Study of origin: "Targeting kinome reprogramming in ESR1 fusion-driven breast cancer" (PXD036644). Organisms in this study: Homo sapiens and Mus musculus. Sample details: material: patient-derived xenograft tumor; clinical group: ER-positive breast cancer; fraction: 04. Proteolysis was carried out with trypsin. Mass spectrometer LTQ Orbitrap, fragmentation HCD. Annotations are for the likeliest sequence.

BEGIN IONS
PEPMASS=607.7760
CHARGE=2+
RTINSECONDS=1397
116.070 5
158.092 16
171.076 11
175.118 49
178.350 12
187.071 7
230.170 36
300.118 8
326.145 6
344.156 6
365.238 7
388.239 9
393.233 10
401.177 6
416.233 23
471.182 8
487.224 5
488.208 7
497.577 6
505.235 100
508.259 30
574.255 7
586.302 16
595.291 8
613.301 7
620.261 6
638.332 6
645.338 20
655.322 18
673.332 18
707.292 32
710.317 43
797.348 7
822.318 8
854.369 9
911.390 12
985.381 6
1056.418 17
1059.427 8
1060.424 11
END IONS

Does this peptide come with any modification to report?
Yes, it is modified: a TMT 6/10/11-plex tag on the N-terminus and deamidation on N4.

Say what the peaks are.
175.118 is y1 +R | 505.235 is y5 | 620.261 is y6 +N(deam) | 707.292 is y7 +S | 822.318 is y8 +D | 393.233 is b1 +(tmt)-Y | 508.259 is b2 +D | 595.291 is b3 +S | 710.317 is b4 +N(deam) | 797.348 is b5 +S | 854.369 is b6 +G | 911.390 is b7 +G | 158.092 is y1-NH3 | 344.156 is y3-NH3 | 401.177 is y4-NH3 | 487.224 is y5-H2O | 488.208 is y5-NH3 | 365.238 is a1 | 187.071 is int(GE) | 230.170 is intact tag

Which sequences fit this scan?
(tmt)-YDSN(deam)SGGER
Posterior probability: 0.99
Next best: none

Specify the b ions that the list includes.
b1, b2, b3, b4, b5, b6 and b7.

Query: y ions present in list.
y1, y5, y6, y7 and y8.

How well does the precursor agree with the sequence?
The computed m/z is 607.7780; the error is therefore -3.3 ppm.